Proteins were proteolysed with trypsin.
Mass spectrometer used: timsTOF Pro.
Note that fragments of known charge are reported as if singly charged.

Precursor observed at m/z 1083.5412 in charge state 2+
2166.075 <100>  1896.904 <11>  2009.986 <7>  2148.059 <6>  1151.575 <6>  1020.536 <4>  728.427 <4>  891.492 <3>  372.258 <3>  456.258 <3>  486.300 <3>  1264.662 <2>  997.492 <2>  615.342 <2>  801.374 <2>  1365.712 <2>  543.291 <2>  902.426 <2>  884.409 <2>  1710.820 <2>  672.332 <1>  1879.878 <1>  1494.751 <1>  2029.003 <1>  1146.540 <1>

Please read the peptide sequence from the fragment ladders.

For precursor m/z 1083.5412 and charge 2+: neutral mass 2165.068 Da.

Series: y; read from: C-terminus; start: water plus a proton (19.018):
y 372.258: +353.240 = an unassigned stretch
y 486.300: +114.042 = N
y 615.342: +129.042 = E
y 728.427: +113.085 = L/I
y 891.492: +163.065 = Y
y 1020.536: +129.044 = E
y 1151.575: +131.039 = M
y 1264.662: +113.087 = L/I
y 1365.712: +101.050 = T
y 1494.751: +129.039 = E
y 1710.820: +216.069 = maybe D + T, or E + S; order not shown
y 1896.904: +186.084 = W
y 2009.986: +113.082 = L/I
From the end of the y ladder to the whole peptide (MH+): 156.09 = maybe R, or G + V; order not shown

b series, read from the N-terminus, starting from a proton (1.007):
b 456.258: +455.251 = an unassigned stretch
b 543.291: +87.033 = S
b 672.332: +129.041 = E
b 801.374: +129.042 = E
b 902.426: +101.052 = T
b 1146.540: +244.114 = maybe F + P, or L/I + M; order not shown

Combined: [gap 156.09]LWSEETLMEYLEN[gap 353.240]. These steps give only the mass of each gap. Any L could be I.

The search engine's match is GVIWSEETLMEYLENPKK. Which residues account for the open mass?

GV accounts for the 156.09 gap (calc. 156.090).
PKK accounts for the 353.240 gap (calc. 353.243).
Total: 2165.071 Da calculated, 2165.068 Da from the precursor.

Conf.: confident
Fragment ions: {"372.258": "y3+", "456.258": "b4+", "486.300": "y4+", "543.291": "b5+", "615.342": "y5+", "672.332": "b6+", "728.427": "y6+", "801.374": "b7+", "884.409": "b8-H2O+", "891.492": "y7+", "902.426": "b8+", "997.492": "b9-H2O+", "1020.536": "y8+", "1146.540": "b10+", "1151.575": "y9+", "1264.662": "y10+", "1365.712": "y11+", "1494.751": "y12+", "1710.820": "y14+", "1879.878": "y15-NH3+", "1896.904": "y15+", "2009.986": "y16+", "2166.075": "p+"}